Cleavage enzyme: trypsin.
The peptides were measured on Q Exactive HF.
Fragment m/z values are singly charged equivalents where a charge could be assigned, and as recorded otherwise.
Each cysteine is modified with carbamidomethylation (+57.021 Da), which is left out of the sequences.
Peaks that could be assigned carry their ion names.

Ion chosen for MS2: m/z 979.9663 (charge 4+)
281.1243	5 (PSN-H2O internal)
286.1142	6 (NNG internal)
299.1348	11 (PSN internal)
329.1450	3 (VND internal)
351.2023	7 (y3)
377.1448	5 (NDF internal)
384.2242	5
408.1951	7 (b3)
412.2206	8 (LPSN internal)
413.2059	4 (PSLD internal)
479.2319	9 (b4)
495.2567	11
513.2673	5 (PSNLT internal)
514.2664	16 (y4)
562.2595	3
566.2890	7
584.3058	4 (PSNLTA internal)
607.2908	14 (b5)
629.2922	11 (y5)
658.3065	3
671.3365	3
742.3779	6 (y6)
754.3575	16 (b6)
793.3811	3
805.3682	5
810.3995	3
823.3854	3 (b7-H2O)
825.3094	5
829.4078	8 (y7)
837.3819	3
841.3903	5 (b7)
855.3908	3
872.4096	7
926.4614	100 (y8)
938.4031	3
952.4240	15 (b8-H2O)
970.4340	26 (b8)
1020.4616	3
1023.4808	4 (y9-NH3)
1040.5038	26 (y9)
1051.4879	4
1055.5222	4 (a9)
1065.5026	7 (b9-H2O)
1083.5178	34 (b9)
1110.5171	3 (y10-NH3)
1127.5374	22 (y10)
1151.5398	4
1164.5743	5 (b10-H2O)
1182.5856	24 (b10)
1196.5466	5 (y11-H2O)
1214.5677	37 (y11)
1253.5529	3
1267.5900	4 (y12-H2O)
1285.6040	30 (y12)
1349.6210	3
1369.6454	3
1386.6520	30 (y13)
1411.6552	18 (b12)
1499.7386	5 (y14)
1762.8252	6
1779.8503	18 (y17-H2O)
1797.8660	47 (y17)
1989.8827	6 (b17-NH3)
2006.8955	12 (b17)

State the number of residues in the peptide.
Peptide length = 35 residues.

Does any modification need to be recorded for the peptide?
Yes, it carries oxidation on M2.

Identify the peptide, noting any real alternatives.
LM(ox)FAQFSELVNDFYNNGLPSNLTASSNPSLDYGFK [0.99]

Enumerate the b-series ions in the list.
b3, b4, b5, b6, b7, b8, b9, b10, b12 and b17.

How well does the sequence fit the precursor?
The calculated m/z is 979.9648, so the error is +1.5 ppm.

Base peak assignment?
You are looking at y8 at m/z 926.4614, which corresponds to the last 8 residues (PSLDYGFK), charge 1+.